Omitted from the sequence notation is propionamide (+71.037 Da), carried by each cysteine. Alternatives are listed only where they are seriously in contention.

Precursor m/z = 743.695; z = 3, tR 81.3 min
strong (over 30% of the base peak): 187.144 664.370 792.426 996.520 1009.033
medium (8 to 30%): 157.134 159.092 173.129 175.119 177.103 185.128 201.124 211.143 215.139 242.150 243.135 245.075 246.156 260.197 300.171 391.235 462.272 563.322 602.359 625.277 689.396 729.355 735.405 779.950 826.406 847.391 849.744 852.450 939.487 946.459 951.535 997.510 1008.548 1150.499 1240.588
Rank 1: LSATSTWLEDEGFGATTAMLK 99%
Calculated monoisotopic mass: 2228.0671 Da | Share of listed intensity explained: 55% | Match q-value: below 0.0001 | From protein: Hypoxia up-regulated protein 1 (HYOU1, A0A3Q1MJM1) | Organism: Bos taurus | Precursor neutral mass: 2228.063 Da | Residues whose order the peaks leave open: L1-S2, A3-E9, D10-E11, L20-K21
Assignments:
ion	m/z
immonium W	159.09
a2	173.13
b2	201.12
internal LE-CO	215.14
internal LE	243.14
internal ED	245.08
y2	260.20
internal WL	300.17
y3	391.24
y4	462.27
y5	563.32
y6	664.37
b7-H2O	729.36
y7	735.41
y8	792.43
y9	939.49
y10	996.52
y12	1240.59

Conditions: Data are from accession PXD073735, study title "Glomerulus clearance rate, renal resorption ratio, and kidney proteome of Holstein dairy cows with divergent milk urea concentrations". Source species: Bos taurus. Sample conditions: strain: German Holstein; material: kidney cortex and medulla; medium: total mixed ration, 15% crude protein. Cleavage enzyme: trypsin. Instrument of acquisition: Q Exactive HF.